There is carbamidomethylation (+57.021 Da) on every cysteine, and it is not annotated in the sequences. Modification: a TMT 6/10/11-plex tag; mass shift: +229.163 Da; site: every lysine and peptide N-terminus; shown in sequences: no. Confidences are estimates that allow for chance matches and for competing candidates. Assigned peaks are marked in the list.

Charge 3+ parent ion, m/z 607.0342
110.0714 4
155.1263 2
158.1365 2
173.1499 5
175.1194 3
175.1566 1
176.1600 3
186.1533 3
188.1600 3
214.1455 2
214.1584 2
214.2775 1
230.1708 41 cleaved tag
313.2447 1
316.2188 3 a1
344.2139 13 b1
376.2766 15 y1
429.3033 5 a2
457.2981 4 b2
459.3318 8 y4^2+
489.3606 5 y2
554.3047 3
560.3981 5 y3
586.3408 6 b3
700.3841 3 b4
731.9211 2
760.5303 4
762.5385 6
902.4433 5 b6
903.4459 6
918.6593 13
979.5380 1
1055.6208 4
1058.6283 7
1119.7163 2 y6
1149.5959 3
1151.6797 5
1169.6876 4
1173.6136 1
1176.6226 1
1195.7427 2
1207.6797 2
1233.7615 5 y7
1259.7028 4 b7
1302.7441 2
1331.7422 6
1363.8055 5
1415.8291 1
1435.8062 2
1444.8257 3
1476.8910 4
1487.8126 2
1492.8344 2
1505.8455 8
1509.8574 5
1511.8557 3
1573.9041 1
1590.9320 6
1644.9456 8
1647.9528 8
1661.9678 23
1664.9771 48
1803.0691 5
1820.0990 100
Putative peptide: NIENSDKAIK
Certainty: very high
Mods: only the fixed ones | Chemical formula: C71[13C]12H142N17[15N]3O24 | Calculated monoisotopic mass: 1818.0819 Da | Precursor error: -0.6 ppm | Bonds covered: 8 of 9 | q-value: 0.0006 | Source protein: BAG family molecular chaperone regulator 2 (BAG2, O95816) | Taxon: Homo sapiens | Order not shown by the fragments: S5-D6

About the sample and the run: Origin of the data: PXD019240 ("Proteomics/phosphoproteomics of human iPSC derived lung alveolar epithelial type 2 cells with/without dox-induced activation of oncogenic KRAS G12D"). Taxon: Homo sapiens. Sample details: strain: iPSC line with NKX2-1 GFP and SFTPC tdTomato reporters; material: iPSC-derived alveolar epithelial type 2 cells; genotype: doxycycline-inducible KRAS G12D in AAVS1; extract: whole proteome; tmt mix: doxycycline vs vehicle. Peptides were generated by digestion with trypsin. Data acquired on Q Exactive HF-X. Charge deconvolution was applied to those fragments whose charge was readable.